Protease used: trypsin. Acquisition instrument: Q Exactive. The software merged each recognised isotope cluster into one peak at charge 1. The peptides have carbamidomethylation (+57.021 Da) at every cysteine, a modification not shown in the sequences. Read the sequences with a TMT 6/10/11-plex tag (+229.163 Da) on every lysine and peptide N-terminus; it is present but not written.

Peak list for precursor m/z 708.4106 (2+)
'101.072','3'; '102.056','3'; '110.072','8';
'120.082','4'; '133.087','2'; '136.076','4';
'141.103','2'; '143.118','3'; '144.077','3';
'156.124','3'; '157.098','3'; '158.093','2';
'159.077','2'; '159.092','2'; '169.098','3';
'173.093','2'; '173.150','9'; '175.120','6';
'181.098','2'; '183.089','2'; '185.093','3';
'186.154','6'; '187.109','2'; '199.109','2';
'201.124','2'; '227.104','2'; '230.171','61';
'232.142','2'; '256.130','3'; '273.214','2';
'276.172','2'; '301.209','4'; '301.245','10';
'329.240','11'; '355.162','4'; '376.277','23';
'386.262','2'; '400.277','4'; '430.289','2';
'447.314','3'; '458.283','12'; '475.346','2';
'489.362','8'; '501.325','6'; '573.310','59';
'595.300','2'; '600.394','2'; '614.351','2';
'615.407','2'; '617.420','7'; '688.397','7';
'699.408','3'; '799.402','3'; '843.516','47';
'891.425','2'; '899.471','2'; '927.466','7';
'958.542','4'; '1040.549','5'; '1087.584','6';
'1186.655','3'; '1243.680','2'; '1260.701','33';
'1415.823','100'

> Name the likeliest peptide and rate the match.
* VEDPEQLK	0.99

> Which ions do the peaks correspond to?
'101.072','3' [immonium Q]; '102.056','3' [immonium E]; '110.072','8' [?];
'120.082','4' [?]; '133.087','2' [?]; '136.076','4' [?];
'141.103','2' [?]; '143.118','3' [?]; '144.077','3' [?];
'156.124','3' [?]; '157.098','3' [?]; '158.093','2' [?];
'159.077','2' [?]; '159.092','2' [?]; '169.098','3' [?];
'173.093','2' [?]; '173.150','9' [?]; '175.120','6' [?];
'181.098','2' [?]; '183.089','2' [?]; '185.093','3' [?];
'186.154','6' [?]; '187.109','2' [?]; '199.109','2' [?];
'201.124','2' [?]; '227.104','2' [?]; '230.171','61' [cleaved tag];
'232.142','2' [?]; '256.130','3' [?]; '273.214','2' [?];
'276.172','2' [?]; '301.209','4' [?]; '301.245','10' [a1+];
'329.240','11' [b1+]; '355.162','4' [internal-PEQ]; '376.277','23' [y1+];
'386.262','2' [?]; '400.277','4' [?]; '430.289','2' [a2+];
'447.314','3' [?]; '458.283','12' [b2+]; '475.346','2' [?];
'489.362','8' [y2+]; '501.325','6' [?]; '573.310','59' [b3+];
'595.300','2' [?]; '600.394','2' [y3-NH3+]; '614.351','2' [?];
'615.407','2' [?]; '617.420','7' [y3+]; '688.397','7' [?];
'699.408','3' [parent-H2O++]; '799.402','3' [b5+]; '843.516','47' [y5+];
'891.425','2' [?]; '899.471','2' [a6+]; '927.466','7' [b6+];
'958.542','4' [y6+]; '1040.549','5' [b7+]; '1087.584','6' [y7+];
'1186.655','3' [?]; '1243.680','2' [?]; '1260.701','33' [?];
'1415.823','100' [parent+]

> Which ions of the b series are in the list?
b1, b2, b3, b5, b6 and b7.